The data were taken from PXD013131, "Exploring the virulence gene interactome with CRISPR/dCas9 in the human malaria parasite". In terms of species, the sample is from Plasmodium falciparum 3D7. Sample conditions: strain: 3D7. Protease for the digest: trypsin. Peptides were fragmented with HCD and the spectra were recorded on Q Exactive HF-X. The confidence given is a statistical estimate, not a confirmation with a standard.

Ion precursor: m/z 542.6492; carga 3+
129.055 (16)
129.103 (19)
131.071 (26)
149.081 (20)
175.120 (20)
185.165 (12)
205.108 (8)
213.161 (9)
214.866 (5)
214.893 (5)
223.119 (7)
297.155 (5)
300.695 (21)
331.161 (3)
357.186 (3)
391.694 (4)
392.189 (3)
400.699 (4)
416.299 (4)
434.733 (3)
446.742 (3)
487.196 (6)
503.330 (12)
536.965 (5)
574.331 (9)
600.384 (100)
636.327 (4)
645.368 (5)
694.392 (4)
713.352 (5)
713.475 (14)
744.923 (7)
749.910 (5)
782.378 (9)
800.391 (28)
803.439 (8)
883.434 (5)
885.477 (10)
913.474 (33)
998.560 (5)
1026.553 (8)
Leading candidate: AERIENSLLPSLKR (high)
Elemental formula: C70H124N22O22 | Theoretical neutral mass: 1624.9261 Da | Precursor error: -0.2 ppm | Explained intensity: 56% | Backbone bonds with an ion: 8 of 13 | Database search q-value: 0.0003 | Neutral mass: 1624.926 Da | Residues whose order the peaks leave open: A1-R3, I4-N6, L12-K13
Interpreted peaks: 175.120 [y1] | 416.299 [y3] | 503.330 [y4] | 600.384 [y5] | 300.695 [y5^2] | 357.186 [b3] | 713.352 [b6] | 800.391 [b7] | 400.699 [b7^2] | 913.474 [b8] | 1026.553 [b9] | 782.378 [b7-18] | 391.694 [b7-18^2] | 392.189 [b7-17^2] | 885.477 [a8] | 998.560 [a9]